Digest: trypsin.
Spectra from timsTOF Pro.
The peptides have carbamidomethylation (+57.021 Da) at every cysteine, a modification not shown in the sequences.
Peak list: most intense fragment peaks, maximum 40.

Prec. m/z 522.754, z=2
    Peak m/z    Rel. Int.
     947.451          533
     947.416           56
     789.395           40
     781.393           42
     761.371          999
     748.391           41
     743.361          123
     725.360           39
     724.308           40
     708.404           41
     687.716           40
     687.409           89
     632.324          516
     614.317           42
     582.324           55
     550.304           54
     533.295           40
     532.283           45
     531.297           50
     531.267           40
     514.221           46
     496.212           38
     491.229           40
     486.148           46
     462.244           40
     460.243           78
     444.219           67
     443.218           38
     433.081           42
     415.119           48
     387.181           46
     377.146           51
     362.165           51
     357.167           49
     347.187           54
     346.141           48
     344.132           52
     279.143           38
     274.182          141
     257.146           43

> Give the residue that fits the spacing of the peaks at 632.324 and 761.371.
For a gap of 129.047, the match is glutamate (E), with residue mass 129.043.

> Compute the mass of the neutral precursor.
Neutral mass: 1043.493 Da; formula: (m/z − 1.00728) × 2.

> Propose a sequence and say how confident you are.
PWETAADVR
Conf.: almost certain, 99%
Next best: nothing close

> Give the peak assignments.
y2 = 274.18, y4-NH3 = 443.22, y4 = 460.24, b4-H2O = 496.21, b4 = 514.22, y6-H2O = 614.32, y6 = 632.32, y7-H2O = 743.36, y7 = 761.37, y8 = 947.45

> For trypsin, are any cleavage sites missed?
There are none.

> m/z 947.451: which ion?
For m/z 947.451, the assignment is y8: the last 8 residues (WETAADVR), charge 1+.

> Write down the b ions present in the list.
b4.

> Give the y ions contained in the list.
y2, y4, y6, y7 and y8.